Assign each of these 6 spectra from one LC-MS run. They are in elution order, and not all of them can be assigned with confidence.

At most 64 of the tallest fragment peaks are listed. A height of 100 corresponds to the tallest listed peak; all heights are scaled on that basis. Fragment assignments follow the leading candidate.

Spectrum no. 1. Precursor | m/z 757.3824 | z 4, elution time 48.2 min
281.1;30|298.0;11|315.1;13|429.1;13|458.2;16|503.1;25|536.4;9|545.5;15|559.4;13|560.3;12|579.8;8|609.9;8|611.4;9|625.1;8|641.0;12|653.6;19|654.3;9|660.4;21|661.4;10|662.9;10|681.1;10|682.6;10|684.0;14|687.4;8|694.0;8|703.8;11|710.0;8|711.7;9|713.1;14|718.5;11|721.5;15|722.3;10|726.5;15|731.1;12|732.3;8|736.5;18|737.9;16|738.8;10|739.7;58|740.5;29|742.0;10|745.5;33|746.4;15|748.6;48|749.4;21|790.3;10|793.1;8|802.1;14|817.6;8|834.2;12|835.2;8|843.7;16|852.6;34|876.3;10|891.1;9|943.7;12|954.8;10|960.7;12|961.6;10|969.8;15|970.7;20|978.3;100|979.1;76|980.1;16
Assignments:
- 458.2: y4
- 660.4: y6 +TT
- 745.5: y13++
- 802.1: y14++ +I
- 852.6: y15++ +T
- 969.8: y17++ +SF
- 687.4: b7
- 545.5: b11++
- 713.1: b14++ +SFT
- 834.2: b16++ +IE
- 954.8: b18++ +IK
- 793.1: y14-H2O++
- 559.4: y5 or b5
- 661.4: y6 isotope
Best candidate: VTDDKGATATESFTIEIKNEDTTTPITK
Confidence in the match: 0.90
Mods: none | Backbone bonds with an ion: 9 of 27 | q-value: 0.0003 | From protein: Collagenase ColG (colG, Q9X721)

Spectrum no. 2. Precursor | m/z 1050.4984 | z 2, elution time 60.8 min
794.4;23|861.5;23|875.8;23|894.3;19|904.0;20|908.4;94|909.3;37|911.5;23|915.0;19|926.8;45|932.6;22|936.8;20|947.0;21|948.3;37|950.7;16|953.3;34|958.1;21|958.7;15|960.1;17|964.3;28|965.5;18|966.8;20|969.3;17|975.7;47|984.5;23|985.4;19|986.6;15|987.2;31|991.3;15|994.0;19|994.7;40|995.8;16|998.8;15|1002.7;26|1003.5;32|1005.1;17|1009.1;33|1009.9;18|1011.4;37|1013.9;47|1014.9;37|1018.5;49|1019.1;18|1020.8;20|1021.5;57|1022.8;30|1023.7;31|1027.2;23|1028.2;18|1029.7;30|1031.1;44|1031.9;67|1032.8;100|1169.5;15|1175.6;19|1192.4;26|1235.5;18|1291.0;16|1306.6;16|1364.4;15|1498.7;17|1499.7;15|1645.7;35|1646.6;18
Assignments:
- 794.4: y8
- 908.4: y9 +N
- 1021.5: y10 +I
- 1498.7: y14
- 1645.7: y15 +F
- 932.6: b9
- 1192.4: b11 +FI
- 1306.6: b12 +N
- 1175.6: b11-NH3
- 909.3: y9 isotope
- 1499.7: y14 isotope
- 1646.6: y15 isotope
Best candidate: AAQALFNDTFINGDSATESK
Confidence in the match: 0.90
Mods: none | Backbone bonds with an ion: 6 of 19 | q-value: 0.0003 | From protein: Phage capsid protein (NCTC503_01470, A0A4U9RDN9)

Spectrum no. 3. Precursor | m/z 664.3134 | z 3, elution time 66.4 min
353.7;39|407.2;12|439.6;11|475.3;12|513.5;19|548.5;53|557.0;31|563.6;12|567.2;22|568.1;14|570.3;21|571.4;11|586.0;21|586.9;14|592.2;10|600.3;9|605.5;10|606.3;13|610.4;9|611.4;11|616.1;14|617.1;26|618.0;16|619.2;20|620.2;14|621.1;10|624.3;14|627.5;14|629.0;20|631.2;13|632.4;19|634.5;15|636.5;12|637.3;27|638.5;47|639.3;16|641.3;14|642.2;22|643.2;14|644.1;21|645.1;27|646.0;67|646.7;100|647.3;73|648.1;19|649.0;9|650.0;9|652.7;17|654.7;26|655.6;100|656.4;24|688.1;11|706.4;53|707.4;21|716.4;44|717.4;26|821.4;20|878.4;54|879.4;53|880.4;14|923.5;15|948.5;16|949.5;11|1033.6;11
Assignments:
- 706.4: y6
- 353.7: y6++
- 821.4: y7 +D
- 878.4: y8 +G
- 513.5: y9++ +F
- 557.0: y10++ +S
- 638.5: y11++ +Y
- 716.4: b6
- 586.0: b10++
- 707.4: y6 isotope
- 717.4: b6 isotope
Best candidate: LNEM(+15.99)IVYSFGDPSNNFK
Confidence in the match: 0.90
Mods: oxidation on M4 | Backbone bonds with an ion: 6 of 16 | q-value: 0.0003 | From protein: Clostripain (cloSI, P09870)

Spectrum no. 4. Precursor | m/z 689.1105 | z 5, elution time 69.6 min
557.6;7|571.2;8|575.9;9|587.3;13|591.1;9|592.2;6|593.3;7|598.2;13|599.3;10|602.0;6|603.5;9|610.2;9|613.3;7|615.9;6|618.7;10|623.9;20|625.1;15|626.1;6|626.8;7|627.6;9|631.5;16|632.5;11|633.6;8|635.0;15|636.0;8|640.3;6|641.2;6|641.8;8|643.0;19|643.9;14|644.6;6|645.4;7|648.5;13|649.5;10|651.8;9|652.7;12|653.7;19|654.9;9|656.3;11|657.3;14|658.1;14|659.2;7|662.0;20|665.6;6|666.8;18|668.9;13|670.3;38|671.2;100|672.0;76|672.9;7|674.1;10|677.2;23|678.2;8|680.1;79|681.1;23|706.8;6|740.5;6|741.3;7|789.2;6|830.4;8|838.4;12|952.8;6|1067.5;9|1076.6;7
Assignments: none made
Best candidate: no reliable match

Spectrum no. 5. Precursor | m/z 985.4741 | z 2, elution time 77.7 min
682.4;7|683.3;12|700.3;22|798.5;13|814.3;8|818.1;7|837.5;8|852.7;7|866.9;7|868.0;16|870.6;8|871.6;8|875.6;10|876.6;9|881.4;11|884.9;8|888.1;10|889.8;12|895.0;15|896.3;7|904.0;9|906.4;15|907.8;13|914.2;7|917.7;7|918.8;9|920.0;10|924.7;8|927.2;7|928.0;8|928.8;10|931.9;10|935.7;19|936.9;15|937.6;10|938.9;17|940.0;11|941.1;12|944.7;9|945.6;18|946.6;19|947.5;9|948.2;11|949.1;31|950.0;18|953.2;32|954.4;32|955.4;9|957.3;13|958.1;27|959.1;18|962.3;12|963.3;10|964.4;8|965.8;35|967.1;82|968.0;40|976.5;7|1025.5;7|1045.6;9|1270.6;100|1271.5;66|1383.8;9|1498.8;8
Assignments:
- 798.5: y7
- 945.6: y8 +F
- 1270.6: y11 +PDL
- 1383.8: y12 +L
- 814.3: y14++ +EN
- 870.6: y15++ +I
- 700.3: b6
- 1025.5: b9 +PDL
- 682.4: b6-H2O
- 683.3: b6-NH3
- 976.5: precursor-H2O++
- 1271.5: y11 isotope
Best candidate: TEIENLPDLFQYSSDAK
Confidence in the match: 0.90
Mods: none | Backbone bonds with an ion: 6 of 16 | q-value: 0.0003 | From protein: Collagenase ColH (colH, Q46085)

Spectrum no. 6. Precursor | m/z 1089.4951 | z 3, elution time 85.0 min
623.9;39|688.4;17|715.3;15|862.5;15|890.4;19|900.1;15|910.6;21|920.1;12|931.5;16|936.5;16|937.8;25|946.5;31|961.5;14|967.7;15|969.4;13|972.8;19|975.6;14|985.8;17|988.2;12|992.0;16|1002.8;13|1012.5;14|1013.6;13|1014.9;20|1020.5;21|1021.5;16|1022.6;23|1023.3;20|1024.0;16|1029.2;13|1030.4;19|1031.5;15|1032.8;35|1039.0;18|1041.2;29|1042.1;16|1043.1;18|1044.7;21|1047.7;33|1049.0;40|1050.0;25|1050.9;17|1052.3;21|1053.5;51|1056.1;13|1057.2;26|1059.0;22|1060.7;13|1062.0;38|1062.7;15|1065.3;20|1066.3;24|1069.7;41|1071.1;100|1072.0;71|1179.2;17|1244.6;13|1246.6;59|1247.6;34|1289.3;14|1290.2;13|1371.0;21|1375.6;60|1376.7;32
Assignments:
- 715.3: y5
- 862.5: y6 +F
- 1020.5: y8 +GT
- 1246.6: y10 +PE
- 623.9: y10++
- 1375.6: y11 +E
- 900.1: y14++ +M(+15.99)YI
- 1071.1: y18++
- 1179.2: y20++ +DT
- 1289.3: y22++ +GY
- 1371.0: y23++ +Y
- 910.6: b8
- 946.5: b17++
- 1021.5: y8 isotope
- 1247.6: y10 isotope
- 1376.7: y11 isotope
Best candidate: LNSVLYGYDTNNGGM(+15.99)YIEPEGTFFTYER
Confidence in the match: 0.90
Mods: oxidation on M15 | Backbone bonds with an ion: 10 of 27 | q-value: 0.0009 | From protein: Collagenase ColH (colH, Q46085)

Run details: Sample details: organism: Homo sapiens; material: aortic valve tissue extracellular vesicles. The proteins underwent trypsin digestion. Spectra were acquired by CID fragmentation; the instrument was Orbitrap Fusion Lumos. MS2 resolution: low (0.5 m/z tolerance).